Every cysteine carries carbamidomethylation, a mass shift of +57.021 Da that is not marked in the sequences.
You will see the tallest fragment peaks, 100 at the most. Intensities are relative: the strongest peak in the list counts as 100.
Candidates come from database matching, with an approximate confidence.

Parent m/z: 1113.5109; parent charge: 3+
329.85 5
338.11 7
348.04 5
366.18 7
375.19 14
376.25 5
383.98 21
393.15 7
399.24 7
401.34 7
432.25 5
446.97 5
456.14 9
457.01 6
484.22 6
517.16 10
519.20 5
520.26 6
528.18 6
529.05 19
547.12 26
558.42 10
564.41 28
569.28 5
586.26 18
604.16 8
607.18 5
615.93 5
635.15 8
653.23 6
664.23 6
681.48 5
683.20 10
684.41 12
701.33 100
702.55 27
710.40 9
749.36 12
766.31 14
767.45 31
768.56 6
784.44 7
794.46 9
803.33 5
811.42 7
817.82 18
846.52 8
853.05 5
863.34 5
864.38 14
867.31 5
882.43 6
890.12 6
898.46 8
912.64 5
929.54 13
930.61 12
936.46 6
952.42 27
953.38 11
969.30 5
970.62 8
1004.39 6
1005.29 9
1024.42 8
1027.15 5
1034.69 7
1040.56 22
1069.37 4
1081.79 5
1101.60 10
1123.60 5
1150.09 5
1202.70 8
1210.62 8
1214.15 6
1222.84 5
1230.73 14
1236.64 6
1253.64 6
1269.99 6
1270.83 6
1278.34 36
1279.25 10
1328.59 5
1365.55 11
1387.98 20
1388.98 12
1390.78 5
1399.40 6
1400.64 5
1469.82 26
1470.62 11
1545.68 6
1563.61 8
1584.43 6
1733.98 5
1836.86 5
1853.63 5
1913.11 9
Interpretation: GGDGNYGYNAATEEYGNM[Oxidation]IDMGILDPTKVTR
How sure: 85%
Calculated monoisotopic mass: 3337.4867 Da; Bond coverage: 12 of 30; Species: Escherichia coli
Ion assignments: y3 +VTR (375.19) | y6 +PTK (701.33) | y8 +LD (929.54) | y11 +MGI (1230.73) | y11 2+ (615.93) | y17 2+ (970.62) | y20 2+ +TEE (1150.09) | y20 3+ (767.45) | y23 2+ +NAA (1278.34) | y25 2+ +GY (1387.98) | y26 2+ +Y (1469.82) | b5 (401.34) | b6 +Y (564.41) | b8 +GY (784.44) | b9 +N (898.46) | b10 +A (969.30) | b11 +A (1040.56) | b17 2+ (867.31) | y5-H2O (586.26) | b6-NH3 (547.12) | b8-H2O (766.31) | b10-NH3 (952.42) | y6-NH3 or y18-H2O 3+ (684.41) | y3 iso1 (376.25) | b10-NH3 iso1 (953.38)

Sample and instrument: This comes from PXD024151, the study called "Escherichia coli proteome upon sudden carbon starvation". Sample species: Escherichia coli. Recorded for this sample: material: cells. Peptides were produced with trypsin as the protease. Instrument: LTQ Orbitrap Elite (fragmentation by CID). Fragment tolerance: 0.5 m/z.